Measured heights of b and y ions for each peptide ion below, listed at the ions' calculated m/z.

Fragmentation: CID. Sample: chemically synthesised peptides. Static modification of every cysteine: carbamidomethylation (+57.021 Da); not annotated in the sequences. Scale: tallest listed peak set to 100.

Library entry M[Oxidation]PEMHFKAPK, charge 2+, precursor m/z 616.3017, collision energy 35
244.166 [21](y2)  245.095 [7](b2)  315.203 [7](y3)  364.216 [1](y6++)  374.138 [8](b3)
395.157 [7](b6++)  443.298 [10](y4)  459.204 [100](b7++)  494.258 [17](y8++)  494.723 [17](b8++)
505.179 [7](b4)  542.784 [19](y9++)  543.249 [28](b9++)  590.366 [24](y5)  642.237 [6](b5)
727.425 [9](y6)  789.306 [18](b6)  858.465 [15](y7)  917.401 [9](b7)  987.508 [8](y8)
988.438 [23](b8)  1084.561 [9](y9)  1085.491 [22](b9)

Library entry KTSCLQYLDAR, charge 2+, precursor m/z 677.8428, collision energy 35
230.150 [3](b2)  246.156 [60](y2)  317.182 [1](b3)  361.183 [4](y3)  441.213 [1](b7++)
474.267 [6](y4)  477.213 [2](b4)  519.755 [1](y8++)  555.268 [1](b9++)  563.271 [2](y9++)
590.297 [7](b5)  613.795 [4](y10++)  637.330 [18](y5)  718.355 [3](b6)  765.389 [9](y6)
878.473 [11](y7)  881.419 [4](b7)  994.503 [4](b8)  1038.504 [5](y8)  1109.530 [100](b9)
1125.536 [25](y9)  1180.567 [2](b10)  1226.583 [30](y10)

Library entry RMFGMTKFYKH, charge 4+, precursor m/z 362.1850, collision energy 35
142.589 [1](y2++)  144.578 [1](b2++)  149.750 [1](y3+++)  156.077 [13](y1)  218.112 [1](b3++)
224.121 [1](y3++)  241.471 [1](y5+++)  246.623 [4](b4++)  275.154 [4](y6+++)  284.172 [1](y2)
288.149 [45](b2)  297.655 [2](y4++)  312.143 [1](b5++)  318.834 [11](y7+++)  333.835 [1](b8+++)
337.841 [22](y8+++)  361.703 [1](y5++)  412.227 [43](y6++)  426.715 [1](b7++)  430.544 [3](y10+++)
430.888 [3](b10+++)  435.217 [18](b3)  447.235 [1](y3)  477.747 [47](y7++)  492.239 [23](b4)
500.249 [1](b8++)  506.258 [100](y8++)  579.792 [11](y9++)  581.780 [1](b9++)  594.303 [4](y4)
623.279 [1](b5)  645.312 [1](y10++)  722.398 [1](y5)  724.327 [1](b6)  823.446 [1](y6)

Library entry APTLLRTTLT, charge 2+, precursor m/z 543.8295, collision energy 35
169.097 [3](b2)  233.150 [10](y2)  270.145 [5](b3)  296.177 [1](y5++)  326.711 [1](b6++)
334.197 [2](y3)  377.235 [1](b7++)  383.229 [16](b4)  427.758 [15](b8++)  435.245 [5](y4)
459.785 [8](y8++)  484.300 [100](b9++)  496.313 [10](b5)  508.311 [40](y9++)  591.346 [23](y5)
652.414 [14](b6)  704.430 [33](y6)  753.462 [8](b7)  817.514 [13](y7)  854.509 [32](b8)
918.562 [22](y8)  967.594 [22](b9)  1015.615 [1](y9)